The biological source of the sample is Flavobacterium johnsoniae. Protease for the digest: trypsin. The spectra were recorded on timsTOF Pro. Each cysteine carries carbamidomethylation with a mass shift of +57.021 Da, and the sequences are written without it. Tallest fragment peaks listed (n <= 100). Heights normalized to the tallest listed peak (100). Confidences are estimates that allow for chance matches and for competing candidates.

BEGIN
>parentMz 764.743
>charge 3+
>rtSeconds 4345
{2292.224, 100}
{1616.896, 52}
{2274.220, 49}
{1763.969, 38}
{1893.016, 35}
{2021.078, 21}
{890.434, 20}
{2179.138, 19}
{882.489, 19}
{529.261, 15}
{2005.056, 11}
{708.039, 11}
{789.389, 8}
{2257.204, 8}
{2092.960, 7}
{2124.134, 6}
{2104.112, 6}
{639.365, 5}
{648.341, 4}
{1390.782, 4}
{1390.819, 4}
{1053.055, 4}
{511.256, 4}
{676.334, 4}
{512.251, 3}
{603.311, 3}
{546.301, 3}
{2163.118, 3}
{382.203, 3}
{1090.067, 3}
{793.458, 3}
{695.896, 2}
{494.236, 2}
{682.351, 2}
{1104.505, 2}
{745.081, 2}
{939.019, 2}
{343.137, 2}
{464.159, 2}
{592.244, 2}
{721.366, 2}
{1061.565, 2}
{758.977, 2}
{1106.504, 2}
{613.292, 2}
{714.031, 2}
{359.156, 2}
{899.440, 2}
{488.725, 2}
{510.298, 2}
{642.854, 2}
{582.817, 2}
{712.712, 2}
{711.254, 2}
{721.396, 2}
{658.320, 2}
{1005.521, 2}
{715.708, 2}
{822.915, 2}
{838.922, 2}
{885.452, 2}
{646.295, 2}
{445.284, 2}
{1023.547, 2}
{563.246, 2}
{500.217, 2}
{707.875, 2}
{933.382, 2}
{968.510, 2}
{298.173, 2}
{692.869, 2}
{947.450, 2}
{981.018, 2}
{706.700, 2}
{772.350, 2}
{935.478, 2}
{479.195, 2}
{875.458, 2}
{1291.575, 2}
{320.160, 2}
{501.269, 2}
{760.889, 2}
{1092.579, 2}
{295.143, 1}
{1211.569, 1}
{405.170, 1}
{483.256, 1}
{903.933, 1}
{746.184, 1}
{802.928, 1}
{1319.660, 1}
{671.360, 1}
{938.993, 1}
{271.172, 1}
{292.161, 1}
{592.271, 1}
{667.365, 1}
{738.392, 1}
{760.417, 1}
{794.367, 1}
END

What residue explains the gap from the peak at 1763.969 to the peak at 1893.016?
gap=129.047; residue=glutamate (E); residue mass=129.043

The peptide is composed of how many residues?
It contains 20 residues.

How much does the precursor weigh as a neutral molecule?
Mass (neutral) 2291.207 Da, computed as (m/z − 1.00728) × 3.

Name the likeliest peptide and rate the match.
#1 LGTQEFPEILRNTPSVYVTK, probability 0.99

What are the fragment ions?
precursor: 2292.224
y14: 1616.896
y15: 1763.969
y16: 1893.016
y17: 2021.078
y19: 2179.138
y15^2: 882.489
b5: 529.261
y18-H2O: 2104.112
y11^2: 639.365
y12: 1390.819
y18-NH3^2: 1053.055
b5-H2O: 511.256
b6: 676.334
b4-H2O: 382.203
y19^2: 1090.067
y7: 793.458
y12^2: 695.896
y18^2: 1061.565
internal-TQE: 359.156
y4: 510.298
b11^2: 642.854
y10^2: 582.817
b6-H2O: 658.320
a5: 501.269
y13^2: 760.417

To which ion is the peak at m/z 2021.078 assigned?
The signal at m/z 2021.078 corresponds to y17, namely the last 17 residues (QEFPEILRNTPSVYVTK), charge 1+.

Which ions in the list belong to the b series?
b5, b6 and b11.

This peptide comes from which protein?
TonB-dependent receptor (BKM63_04855, A0A1J7BY14), residues 140 to 159; the same sequence is also encoded elsewhere (other genes: 1).

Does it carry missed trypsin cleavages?
The number of missed sites is 1: after R11.